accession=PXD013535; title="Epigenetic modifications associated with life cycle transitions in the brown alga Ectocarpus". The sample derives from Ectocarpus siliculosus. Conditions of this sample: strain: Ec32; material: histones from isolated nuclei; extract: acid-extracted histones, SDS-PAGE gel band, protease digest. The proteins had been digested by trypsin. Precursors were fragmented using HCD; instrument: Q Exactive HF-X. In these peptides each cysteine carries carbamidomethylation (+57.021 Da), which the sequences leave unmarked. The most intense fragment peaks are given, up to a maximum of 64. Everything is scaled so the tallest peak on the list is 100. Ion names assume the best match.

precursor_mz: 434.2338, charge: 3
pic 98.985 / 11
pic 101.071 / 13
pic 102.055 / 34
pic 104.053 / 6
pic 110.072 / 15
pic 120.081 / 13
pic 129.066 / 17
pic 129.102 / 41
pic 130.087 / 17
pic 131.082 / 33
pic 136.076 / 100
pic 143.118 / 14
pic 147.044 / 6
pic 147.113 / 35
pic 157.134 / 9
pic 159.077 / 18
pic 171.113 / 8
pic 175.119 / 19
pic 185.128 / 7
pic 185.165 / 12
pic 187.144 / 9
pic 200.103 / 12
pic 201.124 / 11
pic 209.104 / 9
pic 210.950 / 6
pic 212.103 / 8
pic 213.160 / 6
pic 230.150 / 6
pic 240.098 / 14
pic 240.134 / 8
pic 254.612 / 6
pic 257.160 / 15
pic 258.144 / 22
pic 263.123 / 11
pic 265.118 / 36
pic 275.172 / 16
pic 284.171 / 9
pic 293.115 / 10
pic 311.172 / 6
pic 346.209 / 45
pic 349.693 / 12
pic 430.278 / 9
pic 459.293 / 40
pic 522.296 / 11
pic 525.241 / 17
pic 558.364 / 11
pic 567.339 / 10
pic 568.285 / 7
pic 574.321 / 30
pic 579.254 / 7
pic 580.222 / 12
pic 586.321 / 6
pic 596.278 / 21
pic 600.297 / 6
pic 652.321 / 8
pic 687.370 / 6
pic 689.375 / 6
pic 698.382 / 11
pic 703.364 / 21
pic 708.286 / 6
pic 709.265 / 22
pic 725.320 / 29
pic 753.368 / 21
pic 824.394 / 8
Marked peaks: y3 = 346.209, y1-18 = 129.102, y4 = 459.293, y1 = 147.113, a1 = 102.055, b6-18 = 725.320, y2-17 = 258.144, b5-18 = 596.278, y1-17 = 130.087, b4-18 = 525.241, y2 = 275.172, y2-18 = 257.160, b2-18 = 240.098, Imm-Q = 101.071, b4-18(2+) = 263.123, y5 = 558.364, y9(2+) = 522.296, b7-18 = 824.394, y10(2+) = 586.321, y4(2+) = 230.150
Ranked matches:
- EQERAEVLAQK, confident
Modifications: none
Formula: C54H93N17O20
Precursor error: +1.0 ppm
Explained intensity: 40%
Source protein: WSC domain-containing protein (Esi_0012_0076, D8LDH3)
Neutral mass: 1299.680 Da